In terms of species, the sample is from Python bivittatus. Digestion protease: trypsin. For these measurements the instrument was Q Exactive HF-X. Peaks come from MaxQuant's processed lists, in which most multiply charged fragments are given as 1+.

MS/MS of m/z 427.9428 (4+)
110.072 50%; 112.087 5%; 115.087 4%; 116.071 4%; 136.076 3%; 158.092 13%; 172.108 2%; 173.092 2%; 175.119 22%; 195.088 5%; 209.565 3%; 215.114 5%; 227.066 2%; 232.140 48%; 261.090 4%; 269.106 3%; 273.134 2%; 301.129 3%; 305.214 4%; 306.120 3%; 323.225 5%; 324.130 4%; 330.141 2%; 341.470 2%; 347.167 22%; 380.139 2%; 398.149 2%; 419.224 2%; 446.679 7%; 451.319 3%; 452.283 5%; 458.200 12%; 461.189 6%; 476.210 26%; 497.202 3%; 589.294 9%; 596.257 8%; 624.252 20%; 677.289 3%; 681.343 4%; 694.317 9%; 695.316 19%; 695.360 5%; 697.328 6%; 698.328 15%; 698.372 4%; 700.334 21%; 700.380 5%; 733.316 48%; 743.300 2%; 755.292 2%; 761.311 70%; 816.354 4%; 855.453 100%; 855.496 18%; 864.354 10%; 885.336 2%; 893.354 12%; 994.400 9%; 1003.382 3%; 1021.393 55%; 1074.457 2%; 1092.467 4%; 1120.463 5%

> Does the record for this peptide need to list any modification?
No, nothing to report.

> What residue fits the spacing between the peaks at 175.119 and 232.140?
The separation is 57.021, consistent with glycine (G) at residue mass 57.021.

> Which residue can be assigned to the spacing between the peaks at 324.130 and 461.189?
The interval measures 137.059 and matches histidine (H), residue mass 137.059.

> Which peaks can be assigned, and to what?
175.119 = y1, 232.140 = y2, 347.167 = y3, 476.210 = y4, 589.294 = y5, 195.088 = b2, 324.130 = b3, 461.189 = b4, 624.252 = b5, 761.311 = b6, 446.679 = b7 2+, 1021.393 = b8, 1120.463 = b9, 158.092 = y1-NH3, 215.114 = y2-NH3, 330.141 = y3-NH3, 458.200 = y4-H2O, 306.120 = b3-H2O, 743.300 = b6-H2O, 1003.382 = b8-H2O, 596.257 = a5, 733.316 = a6, 1092.467 = a9, 261.090 = internal ME, 269.106 = internal HM, 273.134 = internal HY-CO, 301.129 = internal HY, 380.139 = internal HME-H2O, 398.149 = internal HME, 110.072 = immonium H, 112.087 = immonium R-NH3, 136.076 = immonium Y

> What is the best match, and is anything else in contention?
HGEHYHMEVLEDGR
Match confidence: confident

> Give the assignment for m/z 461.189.
That's b4 at m/z 461.189, in other words the first 4 residues (HGEH), charge 1+.

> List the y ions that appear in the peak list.
y1, y2, y3, y4 and y5.